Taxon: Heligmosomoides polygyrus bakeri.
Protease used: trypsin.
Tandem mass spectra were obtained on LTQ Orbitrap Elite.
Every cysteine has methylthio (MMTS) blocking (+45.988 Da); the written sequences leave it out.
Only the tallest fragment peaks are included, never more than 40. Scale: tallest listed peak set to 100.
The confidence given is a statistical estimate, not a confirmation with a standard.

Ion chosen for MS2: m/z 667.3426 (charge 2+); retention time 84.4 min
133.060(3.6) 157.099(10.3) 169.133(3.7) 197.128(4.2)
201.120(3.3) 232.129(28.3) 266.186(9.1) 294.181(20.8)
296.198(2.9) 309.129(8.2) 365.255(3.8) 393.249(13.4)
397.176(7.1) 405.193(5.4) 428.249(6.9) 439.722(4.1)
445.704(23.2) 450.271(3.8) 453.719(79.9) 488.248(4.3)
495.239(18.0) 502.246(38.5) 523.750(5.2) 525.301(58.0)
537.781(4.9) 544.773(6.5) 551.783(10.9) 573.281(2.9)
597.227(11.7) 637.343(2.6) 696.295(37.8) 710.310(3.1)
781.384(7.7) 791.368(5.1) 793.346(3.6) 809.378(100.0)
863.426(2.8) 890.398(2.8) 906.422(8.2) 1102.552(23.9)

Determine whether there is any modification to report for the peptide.
Modifications to report: none.

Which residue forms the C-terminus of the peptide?
Residue: glycine (G).

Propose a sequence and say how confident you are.
- GDSHEAVLPPVVGG: 99%

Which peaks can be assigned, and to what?
y2 133.060
internal-VG 157.099
internal-PV-CO 169.133
internal-PV 197.128
y3 232.129
internal-PPV 294.181
internal-PVV 296.198
internal-PPVV 393.249
b8++ 405.193
y5 428.249
internal-PPVVG 450.271
b9++ 453.719
b10++ 502.246
y6 525.301
b11++ 551.783
b6 597.227
b7 696.295
a8 781.384
b8-H2O 791.368
b8 809.378
b11 1102.552

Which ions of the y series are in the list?
y2, y3, y5 and y6.

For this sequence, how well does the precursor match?
Theoretical m/z 667.3410; mass error +2.4 ppm.

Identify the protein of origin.
Secreted protein (HPBE_LOCUS11368, A0A183FTH2), residues 45 to 58.